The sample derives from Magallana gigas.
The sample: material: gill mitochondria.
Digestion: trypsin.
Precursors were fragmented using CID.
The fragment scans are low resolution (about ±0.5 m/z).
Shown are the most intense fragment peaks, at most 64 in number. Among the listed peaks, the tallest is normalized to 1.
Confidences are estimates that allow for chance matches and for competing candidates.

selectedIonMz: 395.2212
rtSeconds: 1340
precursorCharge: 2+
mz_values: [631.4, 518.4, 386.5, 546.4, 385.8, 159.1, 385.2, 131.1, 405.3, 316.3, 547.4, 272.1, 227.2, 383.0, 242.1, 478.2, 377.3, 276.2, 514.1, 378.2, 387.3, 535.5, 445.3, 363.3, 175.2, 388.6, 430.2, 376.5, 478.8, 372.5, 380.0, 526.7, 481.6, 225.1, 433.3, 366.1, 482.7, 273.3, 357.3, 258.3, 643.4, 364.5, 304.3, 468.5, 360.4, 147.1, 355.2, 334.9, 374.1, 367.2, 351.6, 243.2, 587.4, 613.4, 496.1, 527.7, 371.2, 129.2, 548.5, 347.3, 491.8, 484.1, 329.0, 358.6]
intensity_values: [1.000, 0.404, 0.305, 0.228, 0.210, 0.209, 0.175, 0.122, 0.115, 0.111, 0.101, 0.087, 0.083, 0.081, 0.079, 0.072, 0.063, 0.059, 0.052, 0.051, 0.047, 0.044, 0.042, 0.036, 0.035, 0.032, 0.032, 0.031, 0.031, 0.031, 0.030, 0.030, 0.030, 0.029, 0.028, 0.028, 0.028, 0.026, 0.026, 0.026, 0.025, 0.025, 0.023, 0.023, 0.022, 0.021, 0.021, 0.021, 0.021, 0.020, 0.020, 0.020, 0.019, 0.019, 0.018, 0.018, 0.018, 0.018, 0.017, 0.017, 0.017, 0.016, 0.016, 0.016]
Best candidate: ASLIEEK - 0.35; else SALLEEK - 0.20; else SAILEEK - 0.20
Observed mass: 788.428 Da
Peak labels under the best match: a2 at 131.1, y1 at 147.1, b2 at 159.1, b3 at 272.1, y2 at 276.2, y5²⁺ at 316.3, b4 at 385.2, p-H2O²⁺ at 386.5, y3 at 405.3, b5 at 514.1, y4 at 518.4, y5 at 631.4, b6 at 643.4